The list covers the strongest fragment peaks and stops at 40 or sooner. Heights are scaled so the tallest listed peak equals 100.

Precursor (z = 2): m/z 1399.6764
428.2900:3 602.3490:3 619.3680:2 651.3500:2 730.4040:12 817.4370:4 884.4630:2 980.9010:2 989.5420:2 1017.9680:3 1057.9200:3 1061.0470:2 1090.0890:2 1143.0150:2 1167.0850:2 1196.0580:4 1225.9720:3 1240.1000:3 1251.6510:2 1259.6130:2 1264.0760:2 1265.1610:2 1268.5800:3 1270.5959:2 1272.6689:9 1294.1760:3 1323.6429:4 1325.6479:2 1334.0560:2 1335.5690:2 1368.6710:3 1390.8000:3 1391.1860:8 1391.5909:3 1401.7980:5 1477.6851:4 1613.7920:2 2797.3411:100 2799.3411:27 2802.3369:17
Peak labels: 428.2900 y4, 602.3490 b5, 730.4040 b6 +Q, 817.4370 b7 +S
Ranked matches:
- IVEFLQSFDEITAM(ox)TGDGVNDAPALK selected as M+1: 35%
- IVEFLQSFDEITAM(ox)TGDGVN(deam)DAPALK: 10%
- something unlisted: 55%
A deamidated peptide is hard to tell from a heavier isotope of the unmodified one.

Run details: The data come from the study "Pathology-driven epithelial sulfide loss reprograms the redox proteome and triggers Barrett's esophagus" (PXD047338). The material is from Homo sapiens. Sample details: material: esophageal biopsy. Cleaved with trypsin. These spectra were measured on timsTOF Pro 2.